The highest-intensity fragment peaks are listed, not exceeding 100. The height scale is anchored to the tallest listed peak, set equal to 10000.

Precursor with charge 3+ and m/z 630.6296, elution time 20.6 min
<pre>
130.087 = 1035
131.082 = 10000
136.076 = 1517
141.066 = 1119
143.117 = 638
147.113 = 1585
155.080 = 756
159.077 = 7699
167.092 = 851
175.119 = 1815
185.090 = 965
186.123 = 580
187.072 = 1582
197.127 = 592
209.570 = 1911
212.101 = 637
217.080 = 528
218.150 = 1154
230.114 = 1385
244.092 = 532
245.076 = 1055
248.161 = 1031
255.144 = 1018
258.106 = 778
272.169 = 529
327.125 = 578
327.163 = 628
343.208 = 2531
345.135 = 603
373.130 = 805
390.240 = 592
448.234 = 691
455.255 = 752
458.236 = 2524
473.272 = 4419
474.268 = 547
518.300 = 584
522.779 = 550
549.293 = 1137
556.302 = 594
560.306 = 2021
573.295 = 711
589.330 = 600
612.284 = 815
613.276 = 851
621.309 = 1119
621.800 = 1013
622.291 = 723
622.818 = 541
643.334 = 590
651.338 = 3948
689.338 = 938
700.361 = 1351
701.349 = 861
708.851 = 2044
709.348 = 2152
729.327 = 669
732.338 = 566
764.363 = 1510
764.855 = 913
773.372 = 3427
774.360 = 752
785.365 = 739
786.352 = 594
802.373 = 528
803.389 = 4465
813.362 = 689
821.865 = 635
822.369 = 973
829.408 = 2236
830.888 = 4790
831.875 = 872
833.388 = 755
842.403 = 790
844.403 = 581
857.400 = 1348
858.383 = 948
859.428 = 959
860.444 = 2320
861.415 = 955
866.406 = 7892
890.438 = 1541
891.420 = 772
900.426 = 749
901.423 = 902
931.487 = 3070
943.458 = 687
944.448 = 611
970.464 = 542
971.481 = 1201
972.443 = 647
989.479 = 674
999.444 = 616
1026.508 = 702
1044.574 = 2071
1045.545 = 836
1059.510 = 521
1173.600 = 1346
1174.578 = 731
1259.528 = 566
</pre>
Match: SAADEDGAELKNESPGTAK (confidence 99%)
PTMs: none | Mass error: +1.0 ppm | Intensity explained: 58% | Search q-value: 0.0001 | Organism: Toxoplasma gondii | Precursor neutral mass: 1888.867 Da | Order not fixed by the main ion series: S1-A2, G7-A8, P15-G16
Fragment assignments: 147.113: y1, 218.150: y2, 473.272: y5, 560.306: y6, 689.338: y7, 803.389: y8, 931.487: y9, 1044.574: y10, 1173.600: y11, 651.338: y13++, 708.851: y14++, 773.372: y15++, 830.888: y16++, 866.406: y17++, 159.077: b2, 230.114: b3, 345.135: b4, 786.352: b16++, 130.087: y1-NH3, 455.255: y5-H2O, 764.363: y15-H2O++, 764.855: y15-NH3++, 822.369: y16-NH3++, 857.400: y17-H2O++, 141.066: b2-H2O, 212.101: b3-H2O, 327.125: b4-H2O, 131.082: a2, 155.080: int(PG), 185.090: int(SP), 187.072: int(AD), 217.080: int(ES), 244.092: int(NE), 245.076: int(DE), 709.348: y14++ isotope

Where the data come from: Sample source (organism): Toxoplasma gondii GT1. The sample: material: tachyzoites. Digest: trypsin. Measured on Q Exactive.